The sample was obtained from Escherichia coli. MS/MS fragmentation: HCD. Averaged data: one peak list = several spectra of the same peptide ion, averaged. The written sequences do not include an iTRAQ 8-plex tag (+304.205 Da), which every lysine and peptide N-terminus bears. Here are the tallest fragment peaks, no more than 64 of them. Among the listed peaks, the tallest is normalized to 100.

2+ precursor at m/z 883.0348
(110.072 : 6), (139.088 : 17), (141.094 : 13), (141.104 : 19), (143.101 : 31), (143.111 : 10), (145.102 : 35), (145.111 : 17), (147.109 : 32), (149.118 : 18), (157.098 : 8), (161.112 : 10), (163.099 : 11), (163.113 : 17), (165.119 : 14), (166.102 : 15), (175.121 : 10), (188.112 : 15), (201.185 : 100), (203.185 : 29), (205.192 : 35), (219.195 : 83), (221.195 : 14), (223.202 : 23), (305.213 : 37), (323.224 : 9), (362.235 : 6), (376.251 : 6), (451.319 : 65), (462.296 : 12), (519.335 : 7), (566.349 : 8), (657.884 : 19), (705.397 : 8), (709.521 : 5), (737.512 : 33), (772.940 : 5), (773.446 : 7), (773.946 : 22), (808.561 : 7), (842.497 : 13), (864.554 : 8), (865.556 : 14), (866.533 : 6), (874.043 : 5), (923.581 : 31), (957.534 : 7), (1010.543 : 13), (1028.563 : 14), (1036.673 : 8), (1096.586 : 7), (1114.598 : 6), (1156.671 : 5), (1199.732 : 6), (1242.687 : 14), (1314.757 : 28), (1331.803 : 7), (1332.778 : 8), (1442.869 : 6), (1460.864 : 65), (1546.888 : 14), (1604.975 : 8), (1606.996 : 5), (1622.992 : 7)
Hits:
#1 KADLYDK (confidence 0.99)
Elemental formula: C59[13C]21H133N18[15N]3O22 | Monoisotopic mass: 1764.0550 Da | Matched intensity: 26% | Bond coverage: 6 of 6 | Protein: GMP synthase [glutamine-hydrolyzing] (guaA, P04079) | Location: 437-443 | Taxon: Escherichia coli | Order not shown by the fragments: none
Ion assignments:
(110.072 : 6) = ?, (139.088 : 17) = ?, (141.094 : 13) = ?, (141.104 : 19) = ?, (143.101 : 31) = ?, (143.111 : 10) = ?, (145.102 : 35) = ?, (145.111 : 17) = ?, (147.109 : 32) = ?, (149.118 : 18) = ?, (157.098 : 8) = ?, (161.112 : 10) = ?, (163.099 : 11) = ?, (163.113 : 17) = ?, (165.119 : 14) = ?, (166.102 : 15) = ?, (175.121 : 10) = ?, (188.112 : 15) = ?, (201.185 : 100) = ?, (203.185 : 29) = ?, (205.192 : 35) = ?, (219.195 : 83) = ?, (221.195 : 14) = ?, (223.202 : 23) = ?, (305.213 : 37) = intact tag, (323.224 : 9) = ?, (362.235 : 6) = ?, (376.251 : 6) = ?, (451.319 : 65) = y1+, (462.296 : 12) = ?, (519.335 : 7) = ?, (566.349 : 8) = y2+, (657.884 : 19) = b6++, (705.397 : 8) = ?, (709.521 : 5) = a1+, (737.512 : 33) = b1+, (772.940 : 5) = ?, (773.446 : 7) = ?, (773.946 : 22) = ?, (808.561 : 7) = b2+, (842.497 : 13) = y4+, (864.554 : 8) = ?, (865.556 : 14) = ?, (866.533 : 6) = ?, (874.043 : 5) = p-H2O++, (923.581 : 31) = b3+, (957.534 : 7) = y5+, (1010.543 : 13) = y6-H2O+, (1028.563 : 14) = y6+, (1036.673 : 8) = b4+, (1096.586 : 7) = ?, (1114.598 : 6) = ?, (1156.671 : 5) = ?, (1199.732 : 6) = b5+, (1242.687 : 14) = ?, (1314.757 : 28) = b6+, (1331.803 : 7) = ?, (1332.778 : 8) = ?, (1442.869 : 6) = ?, (1460.864 : 65) = ?, (1546.888 : 14) = ?, (1604.975 : 8) = ?, (1606.996 : 5) = ?, (1622.992 : 7) = ?